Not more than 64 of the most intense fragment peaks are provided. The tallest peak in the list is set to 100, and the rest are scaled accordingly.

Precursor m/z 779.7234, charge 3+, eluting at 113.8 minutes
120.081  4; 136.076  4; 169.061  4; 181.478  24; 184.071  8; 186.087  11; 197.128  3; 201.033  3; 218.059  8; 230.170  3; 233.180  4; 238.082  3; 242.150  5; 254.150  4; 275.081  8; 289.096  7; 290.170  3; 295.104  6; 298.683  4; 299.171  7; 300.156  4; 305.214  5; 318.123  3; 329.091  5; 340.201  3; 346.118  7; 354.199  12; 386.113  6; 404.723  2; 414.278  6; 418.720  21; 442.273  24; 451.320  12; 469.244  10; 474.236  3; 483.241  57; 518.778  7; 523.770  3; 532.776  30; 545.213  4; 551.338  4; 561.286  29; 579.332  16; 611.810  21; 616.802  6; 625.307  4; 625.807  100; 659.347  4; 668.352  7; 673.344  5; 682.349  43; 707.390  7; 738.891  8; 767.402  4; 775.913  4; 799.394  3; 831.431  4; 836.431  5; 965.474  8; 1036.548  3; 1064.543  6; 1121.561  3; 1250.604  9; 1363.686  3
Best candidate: [+304.2071]-HHQEEVGELLGQIQGC[+57.0215]GAA (high)
Mods: a TMTpro tag on the N-terminus and carbamidomethylation on C16; Molecular formula: C92[13C]7H158N28[15N]2O33S; Calculated monoisotopic mass: 2336.1504 Da; Mass error: -0.9 ppm; Bonds covered: 12 of 18; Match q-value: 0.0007; From protein: Neurofilament heavy polypeptide (Nefh, P19246); Neutral mass: 2336.148 Da; Order taken from the database: I13-A19
Peaks accounted for: 625.807 is b8(2+); 483.241 is b5(2+); 682.349 is b9(2+); 532.776 is b6(2+); 561.286 is b7(2+); 442.273 is b1; 418.720 is b4(2+); 579.332 is b2; 354.199 is b3(2+); 186.087 is internal GQ; 1250.604 is b8; 218.059 is internal GC[+57.0215]; 965.474 is b5; 738.891 is b10(2+); 275.081 is internal GC[+57.0215]G; 346.118 is internal QGC[+57.0215]; 707.390 is b3; 289.096 is internal C[+57.0215]GA; 299.171 is internal LGQ; 414.278 is a1; 616.802 is b8-H2O(2+); 1064.543 is b6; 836.431 is b4; 305.214 is whole tag; 673.344 is b9-H2O(2+); 242.150 is internal QI; 767.402 is b11(2+); 551.338 is a2; 831.431 is b12(2+); 300.156 is internal GEL; 1363.686 is b9; 290.170 is b2(2+); 523.770 is b6-H2O(2+); 474.236 is b5-H2O(2+); 1121.561 is b7; 1036.548 is a6

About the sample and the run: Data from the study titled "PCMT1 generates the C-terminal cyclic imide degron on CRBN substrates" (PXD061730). Species listed for the study: Homo sapiens and Mus musculus. The sample: run type: fraction series; material: hippocampus; tmt channels: wild type and Crbn knockout mice (4 each); fraction: 4. Peptides were produced with trypsin as the protease. Recorded with HCD fragmentation (instrument: Orbitrap Eclipse).